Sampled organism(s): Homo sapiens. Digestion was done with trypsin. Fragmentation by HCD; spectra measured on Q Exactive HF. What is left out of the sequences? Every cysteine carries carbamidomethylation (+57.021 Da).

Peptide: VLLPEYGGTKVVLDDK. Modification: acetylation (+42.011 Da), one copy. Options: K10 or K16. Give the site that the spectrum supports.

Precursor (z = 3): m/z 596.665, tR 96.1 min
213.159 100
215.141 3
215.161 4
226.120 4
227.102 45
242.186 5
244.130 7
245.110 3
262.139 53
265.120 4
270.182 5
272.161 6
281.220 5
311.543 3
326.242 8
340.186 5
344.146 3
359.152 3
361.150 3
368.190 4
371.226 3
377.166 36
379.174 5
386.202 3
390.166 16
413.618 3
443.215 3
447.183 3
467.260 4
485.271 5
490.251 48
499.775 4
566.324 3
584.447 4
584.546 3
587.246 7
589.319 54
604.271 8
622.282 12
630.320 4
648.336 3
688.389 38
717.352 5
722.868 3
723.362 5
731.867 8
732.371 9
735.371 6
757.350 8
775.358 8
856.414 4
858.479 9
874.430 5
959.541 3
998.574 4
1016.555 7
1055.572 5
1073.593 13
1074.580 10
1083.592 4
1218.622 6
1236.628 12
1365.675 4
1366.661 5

Site = K10; peptide = VLLPEYGGTK(ac)VVLDDK. A fit to y2 at 262.139, y4 at 490.251 and y5 at 589.319 is obtained with K10 and not with K16.

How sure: 0.99
Ions assigned: b2 (213.159), internal PE (227.102), internal K(ac)V-CO (242.186), y2-H2O (244.130), y2-NH3 (245.110), y2 (262.139), internal K(ac)V (270.182), internal TK(ac) (272.161), b3 (326.242), internal LPE (340.186), internal LDD (344.146), y3-H2O (359.152), internal TK(ac)V (371.226), y3 (377.166), internal GGTK(ac) (386.202), internal PEY (390.166), internal VLDD (443.215), internal PEYG (447.183), y4 (490.251), y9-H2O++ (499.775), y5 (589.319), y6 (688.389), y13-H2O++ (722.868), y13-NH3++ (723.362), y13++ (731.867), y13++ M+1 (732.371), y7 (858.479), y8 (959.541), y9 (1016.555), y10-H2O (1055.572), y10 (1073.593), b10-NH3 (1083.592), y11-H2O (1218.622), y11 (1236.628), y12 (1365.675)